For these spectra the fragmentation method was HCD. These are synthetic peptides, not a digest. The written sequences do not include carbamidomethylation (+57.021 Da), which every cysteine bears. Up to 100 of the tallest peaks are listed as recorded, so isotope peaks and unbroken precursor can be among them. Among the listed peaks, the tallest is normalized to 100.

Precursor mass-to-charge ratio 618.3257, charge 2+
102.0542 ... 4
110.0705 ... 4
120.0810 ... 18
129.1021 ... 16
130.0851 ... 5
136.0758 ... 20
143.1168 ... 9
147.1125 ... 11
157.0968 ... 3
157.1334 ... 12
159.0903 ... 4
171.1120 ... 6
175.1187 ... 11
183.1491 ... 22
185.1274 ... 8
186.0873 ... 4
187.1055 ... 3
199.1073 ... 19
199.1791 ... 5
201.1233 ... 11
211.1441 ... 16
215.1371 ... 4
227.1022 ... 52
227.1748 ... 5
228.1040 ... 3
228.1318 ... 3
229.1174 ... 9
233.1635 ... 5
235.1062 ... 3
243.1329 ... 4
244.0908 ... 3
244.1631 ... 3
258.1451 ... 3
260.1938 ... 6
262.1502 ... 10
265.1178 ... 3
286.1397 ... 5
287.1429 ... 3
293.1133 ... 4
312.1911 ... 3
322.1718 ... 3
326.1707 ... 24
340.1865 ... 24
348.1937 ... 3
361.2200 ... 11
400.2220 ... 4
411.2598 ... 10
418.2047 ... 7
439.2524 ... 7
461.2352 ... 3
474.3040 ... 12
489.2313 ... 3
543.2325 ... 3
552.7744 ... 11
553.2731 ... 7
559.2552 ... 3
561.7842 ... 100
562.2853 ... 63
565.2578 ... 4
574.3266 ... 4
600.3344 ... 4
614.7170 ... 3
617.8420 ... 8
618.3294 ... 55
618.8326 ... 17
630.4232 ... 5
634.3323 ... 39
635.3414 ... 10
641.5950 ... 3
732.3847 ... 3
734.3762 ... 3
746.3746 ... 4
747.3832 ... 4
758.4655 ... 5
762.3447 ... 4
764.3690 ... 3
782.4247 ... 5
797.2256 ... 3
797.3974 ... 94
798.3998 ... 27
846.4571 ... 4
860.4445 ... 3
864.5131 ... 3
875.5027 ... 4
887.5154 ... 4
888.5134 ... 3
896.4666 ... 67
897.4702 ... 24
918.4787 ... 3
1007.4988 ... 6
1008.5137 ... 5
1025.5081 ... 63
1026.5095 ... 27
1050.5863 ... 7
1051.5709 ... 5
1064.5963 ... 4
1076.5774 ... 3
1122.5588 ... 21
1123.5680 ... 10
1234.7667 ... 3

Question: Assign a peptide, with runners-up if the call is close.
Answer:
  LPEVYCIVSR (very strong, 99%)

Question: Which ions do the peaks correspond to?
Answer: 102.05 (imm. E), 136.08 (imm. Y), 175.12 (y1), 183.15 (a2), 187.11 (internal VS), 199.11 (internal PE-CO), 201.12 (internal EV-CO), 211.14 (b2), 227.10 (internal PE), 228.10 (internal PE M+1), 229.12 (internal EV), 262.15 (y2), 312.19 (a3), 322.17 (b3-H2O), 326.17 (internal PEV), 340.19 (b3), 361.22 (y3), 411.26 (a4), 439.25 (b4), 474.30 (y4), 489.23 (internal PEVY), 552.77 (y9-H2O²⁺), 553.27 (y9-H2O²⁺ M+1), 561.78 (y9²⁺), 562.29 (y9²⁺ M+1), 618.33 (precursor²⁺), 618.83 (precursor²⁺ M+1), 634.33 (y5), 635.34 (y5 M+1), 762.34 (b6), 797.40 (y6), 798.40 (y6 M+1), 896.47 (y7), 897.47 (y7 M+1), 1007.50 (y8-H2O), 1025.51 (y8), 1026.51 (y8 M+1), 1122.56 (y9), 1123.57 (y9 M+1)

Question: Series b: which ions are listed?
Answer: b2, b3, b4 and b6.

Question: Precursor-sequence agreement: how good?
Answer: The theoretical m/z is 618.3263, which gives an error of -0.9 ppm.

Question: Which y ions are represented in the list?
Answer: y1, y2, y3, y4, y5, y6, y7, y8 and y9.